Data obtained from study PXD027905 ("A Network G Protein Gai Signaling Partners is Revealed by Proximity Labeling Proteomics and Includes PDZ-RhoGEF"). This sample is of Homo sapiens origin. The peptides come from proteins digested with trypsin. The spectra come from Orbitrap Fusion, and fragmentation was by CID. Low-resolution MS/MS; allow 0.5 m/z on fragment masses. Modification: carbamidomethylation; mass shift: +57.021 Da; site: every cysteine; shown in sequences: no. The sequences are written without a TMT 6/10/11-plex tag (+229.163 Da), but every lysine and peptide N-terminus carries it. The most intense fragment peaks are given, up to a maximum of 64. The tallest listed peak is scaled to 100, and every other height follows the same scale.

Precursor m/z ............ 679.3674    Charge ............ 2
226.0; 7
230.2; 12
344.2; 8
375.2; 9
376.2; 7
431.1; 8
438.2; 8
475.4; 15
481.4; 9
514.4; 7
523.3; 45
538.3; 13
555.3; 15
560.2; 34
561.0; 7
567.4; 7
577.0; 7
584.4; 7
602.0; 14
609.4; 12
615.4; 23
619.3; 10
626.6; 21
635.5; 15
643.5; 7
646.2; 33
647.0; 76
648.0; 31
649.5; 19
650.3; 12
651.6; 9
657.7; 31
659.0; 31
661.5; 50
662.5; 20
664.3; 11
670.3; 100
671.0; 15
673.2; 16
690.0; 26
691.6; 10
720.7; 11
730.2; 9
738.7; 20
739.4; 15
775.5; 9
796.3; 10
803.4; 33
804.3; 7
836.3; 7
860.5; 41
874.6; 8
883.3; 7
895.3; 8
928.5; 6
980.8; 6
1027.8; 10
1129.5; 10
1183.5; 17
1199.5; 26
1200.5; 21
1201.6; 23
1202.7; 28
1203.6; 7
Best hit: TGSSGALGPPER
Probability correct: 0.99
Mods: only the fixed ones
Elemental formula: C54[13C]4H97N16[15N]O20
Matched intensity: 25%
Bond coverage: 7 of 11
From protein: Protein phosphatase 1 regulatory subunit 12C (PPP1R12C, Q9BZL4)
Residues the ladder does not order: G2-S3, A6-L7, P9-E11
Peaks accounted for: 475.4 (b3), 514.4 (y11^2), 538.3 (y5-NH3), 555.3 (y5), 619.3 (b5), 670.3 (precursor-H2O^2), 739.4 (y7), 796.3 (y8), 803.4 (b7), 804.3 (b7 iso1), 860.5 (b8), 883.3 (y9), 1183.5 (b11)